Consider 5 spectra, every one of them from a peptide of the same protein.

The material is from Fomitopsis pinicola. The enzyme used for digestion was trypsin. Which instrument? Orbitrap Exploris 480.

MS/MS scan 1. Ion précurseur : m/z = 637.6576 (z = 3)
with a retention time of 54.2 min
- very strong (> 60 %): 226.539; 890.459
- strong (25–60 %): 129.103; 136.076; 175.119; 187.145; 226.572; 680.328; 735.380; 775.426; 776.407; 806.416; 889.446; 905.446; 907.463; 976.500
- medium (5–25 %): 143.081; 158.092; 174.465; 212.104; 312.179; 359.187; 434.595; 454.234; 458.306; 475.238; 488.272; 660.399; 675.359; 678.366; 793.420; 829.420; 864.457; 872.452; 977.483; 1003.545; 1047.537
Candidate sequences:
1. YSKSDVLAAAETSLYHR (near certain)
Explained peaks:
| m/z | ion |
|---|---|
| 136.076 | immonium Y |
| 158.092 | y1-17 |
| 175.119 | y1 |
| 312.179 | y2 |
| 475.238 | y3 |
| 675.359 | y5 |
| 680.328 | b6 |
| 776.407 | y6 |
| 793.420 | b7 |
| 864.457 | b8 |
| 905.446 | y7 |
| 976.500 | y8 |
| 1047.537 | y9 |
Likely interfering peptide: RYVSATGATLDDTTGLLR, charge 3, m/z 637.34; its peaks: y4 458.306, b7 735.380, b8 806.416, y8 890.459, b9 907.463, y9 1003.545

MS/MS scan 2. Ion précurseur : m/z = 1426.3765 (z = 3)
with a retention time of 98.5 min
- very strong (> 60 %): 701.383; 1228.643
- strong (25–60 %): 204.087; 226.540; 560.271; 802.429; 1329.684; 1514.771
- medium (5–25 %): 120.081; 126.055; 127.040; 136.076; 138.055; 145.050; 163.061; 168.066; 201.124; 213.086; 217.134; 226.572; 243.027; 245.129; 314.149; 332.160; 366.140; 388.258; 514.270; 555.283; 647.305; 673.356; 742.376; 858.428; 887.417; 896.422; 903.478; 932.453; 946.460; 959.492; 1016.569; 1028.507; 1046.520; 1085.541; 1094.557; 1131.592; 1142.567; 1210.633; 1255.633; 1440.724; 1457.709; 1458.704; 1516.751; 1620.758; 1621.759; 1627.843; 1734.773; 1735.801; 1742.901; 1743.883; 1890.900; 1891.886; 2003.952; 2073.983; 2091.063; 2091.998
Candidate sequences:
1. VTYDDLLNAHISDYNGVISPFSLDLGQTPDLTTPTDQLK (near certain)
Explained peaks:
| m/z | ion |
|---|---|
| 120.081 | immonium F |
| 136.076 | immonium Y |
| 201.124 | b2 |
| 213.086 | internal PD |
| 217.134 | internal PF-28 |
| 245.129 | internal PF |
| 314.149 | internal SPF-18 |
| 332.160 | internal SPF |
| 388.258 | y3 |
| 560.271 | internal PFSLD |
| 673.356 | internal PFSLDL |
| 701.383 | y6 |
| 802.429 | y7 |
| 887.417 | b16-18^2+ |
| 896.422 | b16^2+ |
| 903.478 | y8 |
| 1016.569 | y9 |
| 1085.541 | b20-18^2+ |
| 1131.592 | y10 |
| 1142.567 | b10 |
| 1210.633 | y11-18 |
| 1228.643 | y11 |
| 1255.633 | b11 |
| 1329.684 | y12 |
| 1440.724 | y13-17 |
| 1457.709 | b13 |
| 1458.704 | b13 M+1 |
| 1514.771 | y14 |
| 1516.751 | b28-17^2+ |
| 1620.758 | b14 |
| 1621.759 | b14 M+1 |
| 1627.843 | y15 |
| 1734.773 | b15 |
| 1742.901 | y16 |
| 1890.900 | b17 |
| 2003.952 | b18 |
| 2073.983 | b19-17 |

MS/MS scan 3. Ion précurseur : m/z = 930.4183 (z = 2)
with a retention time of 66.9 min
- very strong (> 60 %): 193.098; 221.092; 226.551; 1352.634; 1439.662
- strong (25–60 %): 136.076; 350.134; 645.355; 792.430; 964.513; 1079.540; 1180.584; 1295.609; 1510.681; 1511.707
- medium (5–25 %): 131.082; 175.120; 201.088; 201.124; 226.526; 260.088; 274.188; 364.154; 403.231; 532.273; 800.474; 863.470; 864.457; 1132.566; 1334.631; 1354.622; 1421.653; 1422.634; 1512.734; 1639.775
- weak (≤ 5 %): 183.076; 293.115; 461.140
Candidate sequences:
1. GYEASGDTDTAFLEEVR (near certain)
Explained peaks:
| m/z | ion |
|---|---|
| 136.076 | immonium Y |
| 175.120 | y1 |
| 183.076 | internal EA-18 |
| 193.098 | a2 |
| 201.088 | internal EA |
| 221.092 | b2 |
| 260.088 | internal SGD |
| 274.188 | y2 |
| 293.115 | internal YE |
| 350.134 | b3 |
| 364.154 | internal YEA |
| 403.231 | y3 |
| 532.273 | y4 |
| 645.355 | y5 |
| 792.430 | y6 |
| 863.470 | y7 |
| 964.513 | y8 |
| 1079.540 | y9 |
| 1180.584 | y10 |
| 1295.609 | y11 |
| 1334.631 | y12-18 |
| 1352.634 | y12 |
| 1421.653 | y13-18 |
| 1422.634 | y13-17 |
| 1439.662 | y13 |

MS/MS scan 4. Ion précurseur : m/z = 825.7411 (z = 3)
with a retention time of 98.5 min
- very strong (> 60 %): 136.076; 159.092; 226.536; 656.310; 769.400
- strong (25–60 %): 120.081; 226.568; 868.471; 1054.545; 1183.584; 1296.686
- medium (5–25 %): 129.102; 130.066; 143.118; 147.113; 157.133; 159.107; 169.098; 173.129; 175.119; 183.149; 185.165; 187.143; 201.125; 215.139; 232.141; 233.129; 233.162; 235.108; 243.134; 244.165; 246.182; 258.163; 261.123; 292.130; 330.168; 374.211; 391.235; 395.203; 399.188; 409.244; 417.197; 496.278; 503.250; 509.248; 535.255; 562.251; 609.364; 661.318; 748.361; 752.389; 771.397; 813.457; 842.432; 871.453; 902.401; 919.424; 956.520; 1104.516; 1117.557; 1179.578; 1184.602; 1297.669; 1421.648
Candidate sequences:
1. AAYQTNVGNPYLEWVLFNYGR (near certain)
Explained peaks:
| m/z | ion |
|---|---|
| 120.081 | immonium F |
| 136.076 | immonium Y |
| 159.092 | immonium W |
| 175.119 | y1 |
| 215.139 | internal LE-28 |
| 232.141 | y2 |
| 233.129 | internal PY-28 |
| 235.108 | internal AY |
| 243.134 | internal LE |
| 261.123 | internal PY |
| 292.130 | internal YQ |
| 395.203 | y3 |
| 503.250 | internal PYLE |
| 509.248 | y4 |
| 535.255 | b5 |
| 656.310 | y5 |
| 748.361 | b7 |
| 769.400 | y6 |
| 868.471 | y7 |
| 902.401 | b9-17 |
| 919.424 | b9 |
| 1054.545 | y8 |
| 1183.584 | y9 |
| 1296.686 | y10 |
| 1421.648 | b13 |

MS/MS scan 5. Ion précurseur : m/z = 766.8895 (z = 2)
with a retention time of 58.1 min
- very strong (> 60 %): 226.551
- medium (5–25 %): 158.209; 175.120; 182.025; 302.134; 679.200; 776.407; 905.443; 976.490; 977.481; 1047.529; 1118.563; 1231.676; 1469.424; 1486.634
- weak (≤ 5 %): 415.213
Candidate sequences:
1. SDVLAAAETSLYHR (near certain)
Explained peaks:
| m/z | ion |
|---|---|
| 175.120 | y1 |
| 302.134 | b3 |
| 415.213 | b4 |
| 776.407 | y6 |
| 905.443 | y7 |
| 976.490 | y8 |
| 1047.529 | y9 |
| 1118.563 | y10 |

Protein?
Uncharacterized protein (FOMPIDRAFT_124342, S8F960, Fomitopsis schrenkii).

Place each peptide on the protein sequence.
VTYDDLLNAHISDYNGVISPFSLDLGQTPDLTTPTDQLK (331-369), AAYQTNVGNPYLEWVLFNYGR (370-390), GYEASGDTDTAFLEEVR (581-597), YSKSDVLAAAETSLYHR (659-675), SDVLAAAETSLYHR (662-675).

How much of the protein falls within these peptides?
Residue count: 94 covered of 842 total (11%).